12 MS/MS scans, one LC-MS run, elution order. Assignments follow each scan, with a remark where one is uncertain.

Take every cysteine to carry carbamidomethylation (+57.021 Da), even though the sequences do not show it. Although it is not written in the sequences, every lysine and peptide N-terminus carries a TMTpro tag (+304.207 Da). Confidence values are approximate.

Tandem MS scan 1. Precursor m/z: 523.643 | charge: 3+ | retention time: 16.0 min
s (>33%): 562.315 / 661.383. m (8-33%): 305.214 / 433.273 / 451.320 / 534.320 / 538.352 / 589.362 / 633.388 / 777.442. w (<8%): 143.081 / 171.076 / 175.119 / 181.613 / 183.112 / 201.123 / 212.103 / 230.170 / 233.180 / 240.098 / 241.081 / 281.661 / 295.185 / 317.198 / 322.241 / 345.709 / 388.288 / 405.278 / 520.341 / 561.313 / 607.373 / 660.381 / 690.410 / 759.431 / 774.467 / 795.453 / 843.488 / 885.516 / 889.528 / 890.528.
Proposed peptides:
- QEVISTS[Dehydrated]SK (0.70)
- QEVIST[Dehydrated]SSK (0.10)
- QEVISTSS[Dehydrated]K (0.10)
Fragment matches for the first candidate: 562.315: b2, 661.383: b3, 433.273: b1, 589.362: y3-18, 777.442: y5-18, 633.388: a3, 451.320: y1, 305.214: intact tag, 538.352: y2, 534.320: a2, 774.467: b4, 890.528: y6-18, 295.185: y3-18(2+), 520.341: y2-18, 690.410: y4-18, 607.373: y3, 843.488: b5-18, 183.112: internal IS-18, 345.709: y4-18(2+), 405.278: a1, 795.453: y5, 171.076: internal TS[Dehydrated], 143.081: internal TS[Dehydrated]-28, 201.123: internal IS

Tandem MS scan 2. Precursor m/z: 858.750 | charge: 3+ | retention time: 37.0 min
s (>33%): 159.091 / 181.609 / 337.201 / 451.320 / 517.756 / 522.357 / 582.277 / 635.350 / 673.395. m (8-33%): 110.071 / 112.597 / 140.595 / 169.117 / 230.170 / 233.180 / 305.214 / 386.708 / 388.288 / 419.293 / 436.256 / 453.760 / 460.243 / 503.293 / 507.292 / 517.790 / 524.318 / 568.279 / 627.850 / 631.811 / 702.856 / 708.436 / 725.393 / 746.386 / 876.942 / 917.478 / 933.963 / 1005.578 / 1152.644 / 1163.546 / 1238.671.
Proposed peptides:
- MAQHFDEVWNSEACNK (0.99)
Mods: only the fixed ones | Theoretical neutral mass: 2573.2288 Da | Explained intensity: 47% | Cleavage: one end was not made by the enzyme
Fragment matches: 451.320: y1, 582.277: b7(2+), 635.350: b3, 517.756: b6(2+), 159.091: immonium W, 110.071: immonium H, 386.708: b4(2+), 305.214: intact tag, 507.292: b2, 460.243: b5(2+), 436.256: b1, 725.393: y3, 1163.546: b7, 631.811: b8(2+)

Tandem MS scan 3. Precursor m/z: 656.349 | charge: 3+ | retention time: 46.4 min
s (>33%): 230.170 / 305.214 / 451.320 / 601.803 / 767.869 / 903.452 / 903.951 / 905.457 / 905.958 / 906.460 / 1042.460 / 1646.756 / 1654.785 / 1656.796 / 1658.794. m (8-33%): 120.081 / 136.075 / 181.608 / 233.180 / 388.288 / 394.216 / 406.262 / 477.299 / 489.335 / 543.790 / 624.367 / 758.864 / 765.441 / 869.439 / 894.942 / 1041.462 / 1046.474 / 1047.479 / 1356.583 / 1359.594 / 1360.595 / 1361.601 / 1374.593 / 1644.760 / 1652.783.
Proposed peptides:
- TAFQEALDAAGDK with a sodium ion in place of a proton (+21.982 Da); the site is not settled (0.40)
- something else (0.60)
Fragment matches: 451.320: y1, 305.214: intact tag, 765.441: y5, 120.081: immonium F, 406.262: b1, 477.299: b2, 624.367: b3, 543.790: y8(2+)

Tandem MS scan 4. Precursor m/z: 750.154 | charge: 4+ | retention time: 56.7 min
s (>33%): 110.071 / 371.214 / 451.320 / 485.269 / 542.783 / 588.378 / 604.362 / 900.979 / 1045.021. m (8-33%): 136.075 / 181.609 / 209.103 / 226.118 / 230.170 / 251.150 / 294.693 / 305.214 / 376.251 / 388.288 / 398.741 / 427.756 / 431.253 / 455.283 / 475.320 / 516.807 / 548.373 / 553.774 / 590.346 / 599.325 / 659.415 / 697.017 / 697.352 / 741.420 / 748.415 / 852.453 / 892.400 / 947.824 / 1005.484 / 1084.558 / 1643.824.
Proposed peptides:
- AVEHLDDLPGALSELSDLHAHK + a sodium ion in place of a proton (+21.982 Da) (site open) (0.90)
Fragment matches: 542.783: b7(2+), 451.320: y1, 604.362: b3, 110.071: immonium H, 371.214: b4(2+), 1045.021: b17(2+), 588.378: y2, 900.979: y14(2+), 485.269: b6(2+), 659.415: y3, 305.214: intact tag, 376.251: b1, 294.693: y2(2+), 475.320: b2, 398.741: y4(2+), 1084.558: b7, 209.103: internal HA, 741.420: b4, 251.150: internal HL, 226.118: internal PGA, 427.756: b5(2+), 455.283: y5(2+), 599.325: b8(2+), 852.453: y13(2+)

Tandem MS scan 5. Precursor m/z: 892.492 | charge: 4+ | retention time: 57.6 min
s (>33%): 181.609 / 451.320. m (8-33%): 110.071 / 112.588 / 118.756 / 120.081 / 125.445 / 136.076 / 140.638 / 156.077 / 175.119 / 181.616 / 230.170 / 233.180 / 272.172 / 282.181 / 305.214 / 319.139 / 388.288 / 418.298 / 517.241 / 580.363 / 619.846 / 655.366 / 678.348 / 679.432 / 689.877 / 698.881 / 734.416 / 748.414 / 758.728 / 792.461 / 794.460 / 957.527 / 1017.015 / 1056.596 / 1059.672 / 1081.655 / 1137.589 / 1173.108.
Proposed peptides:
- KEEENASVIDSAELQAYPALVVEK and a sodium ion in place of a proton (+21.982 Da), position not fixed by the fragments (0.40)
- something else (0.60)
Fragment matches: 451.320: y1, 698.881: b7(2+), 305.214: intact tag, 136.076: immonium Y, 679.432: y3, 580.363: y2, 748.414: b8(2+), 1173.108: b16(2+), 689.877: b7-18(2+), 655.366: b6(2+), 619.846: b5(2+), 1017.015: b13(2+), 1137.589: b15(2+), 282.181: internal PAL, 1059.672: y7

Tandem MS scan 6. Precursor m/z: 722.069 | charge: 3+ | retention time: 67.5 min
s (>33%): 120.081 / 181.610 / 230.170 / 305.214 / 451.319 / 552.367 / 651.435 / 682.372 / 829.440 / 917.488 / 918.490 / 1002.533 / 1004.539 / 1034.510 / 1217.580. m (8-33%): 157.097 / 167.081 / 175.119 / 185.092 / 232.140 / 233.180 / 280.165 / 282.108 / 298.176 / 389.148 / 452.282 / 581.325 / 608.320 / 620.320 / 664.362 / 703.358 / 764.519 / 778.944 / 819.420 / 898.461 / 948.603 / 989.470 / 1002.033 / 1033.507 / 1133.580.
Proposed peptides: unassigned

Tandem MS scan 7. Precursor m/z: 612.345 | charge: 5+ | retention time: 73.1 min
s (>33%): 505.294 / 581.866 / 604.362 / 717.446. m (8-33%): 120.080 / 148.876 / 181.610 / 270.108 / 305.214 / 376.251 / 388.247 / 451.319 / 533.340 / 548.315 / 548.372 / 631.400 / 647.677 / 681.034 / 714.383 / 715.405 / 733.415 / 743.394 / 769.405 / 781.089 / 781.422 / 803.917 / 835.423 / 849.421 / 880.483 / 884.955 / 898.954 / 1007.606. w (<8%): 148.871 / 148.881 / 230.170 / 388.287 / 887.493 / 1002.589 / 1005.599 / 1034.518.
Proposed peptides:
- AEVLISTVGPEDCVVPFLTRPK with a sodium ion in place of a proton (+21.982 Da); the site is not settled (0.90)
Fragment matches: 581.866: y7(2+), 604.362: b3, 717.446: b4, 505.294: b2, 743.394: y17(3+), 451.319: y1, 120.080: immonium F, 781.422: y18(3+) isotope, 548.372: y2, 647.677: y14(3+), 533.340: y6(2+), 714.383: y16(3+), 376.251: b1, 631.400: y8(2+), 305.214: intact tag, 781.089: y18(3+), 388.247: y7(3+)

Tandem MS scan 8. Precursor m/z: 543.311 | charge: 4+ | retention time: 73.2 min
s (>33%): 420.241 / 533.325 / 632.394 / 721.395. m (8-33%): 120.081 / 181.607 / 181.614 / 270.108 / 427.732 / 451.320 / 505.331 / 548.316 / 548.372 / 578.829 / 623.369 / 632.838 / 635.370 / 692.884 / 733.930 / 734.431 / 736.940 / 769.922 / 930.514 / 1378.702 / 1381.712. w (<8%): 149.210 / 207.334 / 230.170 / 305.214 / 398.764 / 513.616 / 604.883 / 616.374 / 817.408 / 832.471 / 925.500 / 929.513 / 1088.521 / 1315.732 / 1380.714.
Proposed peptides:
- DIVPGDIVEIAVGDK plus a sodium ion in place of a proton (+21.982 Da), site not determined (0.90)
Fragment matches: 533.325: b2, 420.241: b1, 721.395: y11(2+), 632.394: b3, 769.922: y12(2+), 451.320: y1, 578.829: y8(2+), 505.331: a2, 270.108: internal PGD, 623.369: y3, 692.884: y10(2+), 635.370: y9(2+), 305.214: intact tag

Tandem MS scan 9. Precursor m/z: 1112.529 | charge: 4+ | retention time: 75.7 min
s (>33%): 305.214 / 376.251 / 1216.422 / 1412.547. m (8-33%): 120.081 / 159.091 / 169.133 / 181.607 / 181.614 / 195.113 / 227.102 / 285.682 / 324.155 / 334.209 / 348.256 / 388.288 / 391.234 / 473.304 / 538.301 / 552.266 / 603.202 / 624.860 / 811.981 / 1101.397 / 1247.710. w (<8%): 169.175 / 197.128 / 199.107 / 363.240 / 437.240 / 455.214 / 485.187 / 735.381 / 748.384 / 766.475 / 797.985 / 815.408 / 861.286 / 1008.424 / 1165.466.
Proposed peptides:
- APPPVFYNKPPEIDITCWDADPVPEEEEGFEGGD with a sodium ion in place of a proton (+21.982 Da) (unlocalised) (0.40)
- something else (0.60)
Fragment matches: 376.251: b1, 1412.547: y13, 305.214: intact tag, 1216.422: y11, 552.266: internal PPEID, 120.081: immonium F, 348.256: a1, 811.981: b9(2+), 159.091: immonium W, 473.304: b2, 391.234: internal PPPV, 227.102: internal PE, 324.155: internal PPE, 195.113: internal PP, 169.133: internal PV-28, 603.202: y6, 538.301: internal PPPVF, 766.475: b5, 197.128: internal PV, 861.286: y8, 437.240: internal PPEI, 455.214: internal PEID, 199.107: internal PE-28, 485.187: internal PEEE

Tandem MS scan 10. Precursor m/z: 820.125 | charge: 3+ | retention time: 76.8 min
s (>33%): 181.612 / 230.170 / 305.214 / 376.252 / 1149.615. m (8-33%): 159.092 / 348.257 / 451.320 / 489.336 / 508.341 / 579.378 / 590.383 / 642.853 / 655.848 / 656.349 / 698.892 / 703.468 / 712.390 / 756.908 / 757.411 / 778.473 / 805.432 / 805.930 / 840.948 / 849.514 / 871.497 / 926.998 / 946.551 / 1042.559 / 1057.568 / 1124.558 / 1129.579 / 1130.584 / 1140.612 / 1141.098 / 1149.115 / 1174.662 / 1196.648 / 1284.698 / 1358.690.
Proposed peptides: not identified

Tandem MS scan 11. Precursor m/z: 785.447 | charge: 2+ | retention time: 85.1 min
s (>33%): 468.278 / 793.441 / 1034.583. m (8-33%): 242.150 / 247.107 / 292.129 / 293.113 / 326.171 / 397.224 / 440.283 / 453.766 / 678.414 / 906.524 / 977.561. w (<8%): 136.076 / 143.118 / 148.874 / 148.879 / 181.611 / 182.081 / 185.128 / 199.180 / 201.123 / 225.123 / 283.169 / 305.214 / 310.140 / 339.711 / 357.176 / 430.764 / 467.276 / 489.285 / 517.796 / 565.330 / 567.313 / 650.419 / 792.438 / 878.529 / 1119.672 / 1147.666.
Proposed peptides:
- YPIDLAGLLQY (0.99)
Mods: only the fixed ones | Theoretical neutral mass: 1568.8775 Da | Explained intensity: 78% | Cleavage: one end was not made by the enzyme
Fragment matches: 793.441: b4, 468.278: b1, 1034.583: b7, 292.129: y2-18, 242.150: internal LQ, 293.113: y2-17, 906.524: b5, 678.414: b3, 326.171: internal PID, 440.283: a1, 977.561: b6, 182.081: y1, 1147.666: b8, 305.214: intact tag, 310.140: y2, 650.419: a3, 136.076: immonium Y, 1119.672: a8, 565.330: b2, 878.529: a5, 357.176: internal DLAG, 185.128: internal LA, 567.313: internal PIDLAG

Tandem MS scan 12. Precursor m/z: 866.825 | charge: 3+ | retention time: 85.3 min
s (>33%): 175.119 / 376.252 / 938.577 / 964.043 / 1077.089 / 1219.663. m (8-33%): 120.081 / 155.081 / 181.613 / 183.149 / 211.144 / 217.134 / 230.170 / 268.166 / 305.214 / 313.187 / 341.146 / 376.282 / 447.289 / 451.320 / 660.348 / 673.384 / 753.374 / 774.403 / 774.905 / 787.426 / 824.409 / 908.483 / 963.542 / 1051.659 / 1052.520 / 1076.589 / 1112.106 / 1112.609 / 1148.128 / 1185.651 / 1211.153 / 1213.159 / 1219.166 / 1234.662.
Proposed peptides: unassigned

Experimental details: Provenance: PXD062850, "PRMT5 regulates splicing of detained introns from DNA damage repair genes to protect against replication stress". Sample species: Homo sapiens. Urea lysis, reduction and alkylation, chloroform-methanol precipitation, LysC/trypsin digestion, TMT labelling, basic pH reversed-phase fractionation (96 concatenated to 24, 12 analysed), LC-MS/MS on Orbitrap Eclipse. Experimental condition: material: Merkel cell carcinoma cells. Proteins were proteolysed with trypsin. Fragment spectra were generated by HCD and measured on Orbitrap Eclipse.